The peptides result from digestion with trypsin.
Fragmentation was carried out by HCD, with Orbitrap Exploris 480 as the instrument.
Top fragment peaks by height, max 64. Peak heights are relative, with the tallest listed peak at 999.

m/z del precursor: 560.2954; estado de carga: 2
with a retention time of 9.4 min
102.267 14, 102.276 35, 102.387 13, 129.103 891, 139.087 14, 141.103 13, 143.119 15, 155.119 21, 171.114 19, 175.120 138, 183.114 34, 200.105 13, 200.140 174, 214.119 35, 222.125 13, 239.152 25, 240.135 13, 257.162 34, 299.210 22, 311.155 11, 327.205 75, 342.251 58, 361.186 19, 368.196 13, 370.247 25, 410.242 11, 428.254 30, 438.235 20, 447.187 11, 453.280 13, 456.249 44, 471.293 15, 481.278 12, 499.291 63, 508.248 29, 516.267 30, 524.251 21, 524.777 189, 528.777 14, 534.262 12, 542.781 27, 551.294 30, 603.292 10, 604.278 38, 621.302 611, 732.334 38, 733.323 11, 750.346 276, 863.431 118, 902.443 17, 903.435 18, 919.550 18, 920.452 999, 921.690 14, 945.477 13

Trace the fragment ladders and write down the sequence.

With m/z 560.2954 and charge 2+, the precursor has a neutral mass of 1118.576 Da.

y ladder, read from the C-terminal end, beginning with water plus a proton (19.018):
y1 175.120: +156.102 = R
y? 361.186: +186.066 = a mass that would fit W, or A + D, or E + G
y? 524.251: +163.065 = Y
y? 621.302: +97.051 = P
y? 750.346: +129.044 = E
y? 863.431: +113.085 = L/I
y? 920.452: +57.021 = G
MH+ minus the last y ion: 199.13 = a mass that would fit A + K

b series read N-terminus first; origin at a proton (1.007):
b2 200.140: +199.133 = a mass that would fit A + K
b3 257.162: +57.022 = G
b4 370.247: +113.085 = L/I
b5 499.291: +129.044 = E
b? 945.477: +446.186 = a gap, not read here
Final b -> MH+ less water: 156.10 = R

Together the steps give <199.133>GLEPY<186.066>R, with each open stretch written as its mass. L is written for L/I.

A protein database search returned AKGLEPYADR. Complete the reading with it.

AK weighs 199.132, for the gap of 199.133.
AD weighs 186.064, for the gap of 186.066.
Its calculated mass is 1118.572 Da, and the precursor gives 1118.576.

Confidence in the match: near certain, 99%
Ions assigned: 175.120 (y1), 361.186 (y3), 524.251 (y4), 621.302 (y5), 311.155 (y5^2), 750.346 (y6), 863.431 (y7), 920.452 (y8), 524.777 (y9^2), 200.140 (b2), 257.162 (b3), 370.247 (b4), 499.291 (b5), 945.477 (b9), 603.292 (y5-H2O), 604.278 (y5-NH3), 732.334 (y6-H2O), 733.323 (y6-NH3), 902.443 (y8-H2O), 516.267 (y9-NH3^2), 183.114 (b2-NH3), 239.152 (b3-H2O), 240.135 (b3-NH3), 481.278 (b5-H2O), 342.251 (a4), 471.293 (a5), 551.294 (parent-H2O^2), 143.119 (int GL-CO), 171.114 (int GL), 299.210 (int KGL), 428.254 (int KGLE), 447.187 (int PYAD)